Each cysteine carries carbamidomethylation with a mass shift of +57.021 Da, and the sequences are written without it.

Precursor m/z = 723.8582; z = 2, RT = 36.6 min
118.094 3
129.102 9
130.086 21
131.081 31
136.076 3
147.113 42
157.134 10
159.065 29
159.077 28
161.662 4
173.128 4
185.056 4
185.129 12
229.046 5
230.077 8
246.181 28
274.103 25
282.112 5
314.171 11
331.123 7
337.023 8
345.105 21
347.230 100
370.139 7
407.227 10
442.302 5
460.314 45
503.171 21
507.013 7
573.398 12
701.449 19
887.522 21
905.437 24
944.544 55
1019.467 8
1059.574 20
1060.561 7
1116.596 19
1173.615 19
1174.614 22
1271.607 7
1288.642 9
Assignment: SADGGDGGEQLLTVK - 99%
Calculated mass: 1445.6998 Da; Error: +1.4 ppm; Protein match: Ribosomal protein S6 kinase alpha-5 (RPS6KA5, O75582); Residues: 15-29; Species: Homo sapiens; Order not shown by the fragments: S1-A2, G8-Q10
Ion assignments: 347.230 [y3]; 944.544 [y9]; 460.314 [y4]; 147.113 [y1]; 131.081 [a2]; 159.077 [b2]; 246.181 [y2]; 274.103 [b3]; 1174.614 [y12 isotope]; 887.522 [y8]; 130.086 [y1-NH3]; 503.171 [b6]; 345.105 [int(DGGD)]; 1059.574 [y10]; 1116.596 [y11]; 1173.615 [y12]; 573.398 [y5]; 1288.642 [y13]; 129.102 [y1-H2O]; 230.077 [int(DGG)]; 331.123 [b4]; 1271.607 [y13-NH3]; 370.139 [b5-H2O]; 442.302 [y4-H2O]

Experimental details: Species: Homo sapiens. Tandem mass spectra were obtained by HCD.